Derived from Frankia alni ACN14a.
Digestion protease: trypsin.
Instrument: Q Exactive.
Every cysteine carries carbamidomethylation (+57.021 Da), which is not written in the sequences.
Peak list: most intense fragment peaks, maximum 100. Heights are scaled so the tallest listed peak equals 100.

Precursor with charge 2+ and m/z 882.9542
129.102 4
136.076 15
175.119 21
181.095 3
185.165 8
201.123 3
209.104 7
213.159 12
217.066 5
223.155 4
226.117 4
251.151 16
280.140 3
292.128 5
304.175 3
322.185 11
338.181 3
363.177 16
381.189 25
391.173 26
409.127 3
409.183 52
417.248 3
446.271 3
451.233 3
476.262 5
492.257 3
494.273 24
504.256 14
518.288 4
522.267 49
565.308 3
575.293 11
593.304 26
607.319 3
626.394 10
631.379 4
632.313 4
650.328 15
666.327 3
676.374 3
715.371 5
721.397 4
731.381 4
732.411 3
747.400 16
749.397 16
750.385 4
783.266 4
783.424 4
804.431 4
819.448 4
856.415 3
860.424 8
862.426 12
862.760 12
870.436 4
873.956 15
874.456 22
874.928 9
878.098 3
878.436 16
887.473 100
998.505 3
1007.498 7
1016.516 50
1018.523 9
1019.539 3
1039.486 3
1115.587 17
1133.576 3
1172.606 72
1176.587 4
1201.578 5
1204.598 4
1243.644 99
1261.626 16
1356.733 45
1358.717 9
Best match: EAAHLAGVEPGGPAAVYR
Estimated probability: 0.99
Molecular formula: C78H121N23O24
Intensity explained: 78%
Source protein: Uncharacterized protein (FRAAL3575, Q0RJU2)
Residues whose order the peaks leave open: E1-A3, P10-G12, P13-V16
Marked peaks: y1 at 175.119 | y2 at 338.181 | y6 at 676.374 | y9 at 887.473 | y10 at 1016.516 | y11 at 1115.587 | y12 at 1172.606 | y13 at 1243.644 | y14 at 1356.733 | y15(2+) at 747.400 | b4 at 409.183 | b5 at 522.267 | b6 at 593.304 | b7 at 650.328 | b8 at 749.397 | b9 at 878.436 | y10-H2O at 998.505 | b4-H2O at 391.173 | b5-H2O at 504.256 | b6-H2O at 575.293 | b7-H2O at 632.313 | b8-H2O at 731.381 | b9-H2O at 860.424 | a4 at 381.189 | a5 at 494.273 | a6 at 565.308 | a8 at 721.397 | precursor-H2O(2+) at 873.956 | AH internal at 209.104 | HL-CO internal at 223.155 | GPA internal at 226.117 | HL internal at 251.151 | AAH internal at 280.140 | AHL internal at 322.185 | PGGPAA internal at 451.233 | imm(Y) at 136.076 | precursor-H2O(2+) M+1 at 874.456